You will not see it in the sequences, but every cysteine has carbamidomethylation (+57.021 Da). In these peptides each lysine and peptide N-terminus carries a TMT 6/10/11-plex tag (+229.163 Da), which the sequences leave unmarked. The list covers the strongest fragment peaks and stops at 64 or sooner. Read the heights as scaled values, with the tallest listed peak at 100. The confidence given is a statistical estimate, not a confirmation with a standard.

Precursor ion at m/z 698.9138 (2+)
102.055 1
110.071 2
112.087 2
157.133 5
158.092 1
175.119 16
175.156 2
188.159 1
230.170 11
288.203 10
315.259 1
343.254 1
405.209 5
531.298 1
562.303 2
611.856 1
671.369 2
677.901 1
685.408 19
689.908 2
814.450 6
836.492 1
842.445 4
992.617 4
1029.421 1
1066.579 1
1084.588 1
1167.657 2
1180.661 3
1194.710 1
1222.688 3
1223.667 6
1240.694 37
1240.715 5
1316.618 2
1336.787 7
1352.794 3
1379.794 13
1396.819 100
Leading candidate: LKYETER
Confidence: 0.90
PTMs: only the fixed ones; Mass error: +0.2 ppm; Matched intensity: 51%; Bond coverage: 3 of 6; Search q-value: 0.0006; Source protein: Keratin, type I cytoskeletal 20 (KRT20, P35900); Protein positions: 157-163; Observed mass: 1395.813 Da; Stretches of unproven order: K2-E4, T5-E6
Annotation:
E immonium 102.055
R-NH3 immonium 112.087
y1-NH3 158.092
y1 175.119
cleaved tag 230.170
a1 315.259
b1 343.254
y3 405.209
b6²⁺ 611.856
precursor-H2O²⁺ 689.908
b4 992.617
precursor 1396.819

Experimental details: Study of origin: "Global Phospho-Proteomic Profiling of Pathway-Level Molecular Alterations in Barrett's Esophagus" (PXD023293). The material is from Homo sapiens. Experimental condition: material: esophageal biopsy; multiplexed: Barrett's esophagus, paired adjacent normal and non-Barrett's control biopsies. Enzymatic digestion was performed using trypsin. Instrument = Q Exactive HF-X. Note that fragments of known charge are reported as if singly charged.